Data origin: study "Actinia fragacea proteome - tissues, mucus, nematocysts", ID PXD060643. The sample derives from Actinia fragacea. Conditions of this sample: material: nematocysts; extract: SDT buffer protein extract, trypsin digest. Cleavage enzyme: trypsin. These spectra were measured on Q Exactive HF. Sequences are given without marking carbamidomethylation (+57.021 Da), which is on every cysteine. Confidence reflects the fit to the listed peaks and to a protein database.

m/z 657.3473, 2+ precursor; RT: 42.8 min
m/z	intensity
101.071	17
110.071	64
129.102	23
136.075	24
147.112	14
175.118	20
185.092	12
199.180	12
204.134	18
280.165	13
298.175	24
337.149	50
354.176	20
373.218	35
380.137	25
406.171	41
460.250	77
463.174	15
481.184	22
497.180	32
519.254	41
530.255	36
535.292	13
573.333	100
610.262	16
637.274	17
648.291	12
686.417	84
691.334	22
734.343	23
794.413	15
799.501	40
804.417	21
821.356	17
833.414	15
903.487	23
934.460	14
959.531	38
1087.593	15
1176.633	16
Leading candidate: EPQCLILSPTR [99%]
Molecular formula: C56H96N16O18S; Calculated monoisotopic mass: 1312.6809 Da; Precursor mass error: -0.7 ppm; Explained intensity: 51%; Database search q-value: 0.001; Residues the ladder does not order: E1-P2, P9-T10
Identified fragments: 175.118 [y1 +R]; 373.218 [y3 +PT]; 460.250 [y4 +S]; 573.333 [y5 +L]; 686.417 [y6 +I]; 799.501 [y7 +L]; 959.531 [y8 +C]; 1087.593 [y9 +Q]; 535.292 [y9-H2O++]; 337.149 [b3-H2O]; 497.180 [b4-H2O]; 610.262 [b5-H2O]; 185.092 [int SP]; 280.165 [int LSP-H2O]; 298.175 [int LSP]; 101.071 [imm(Q)]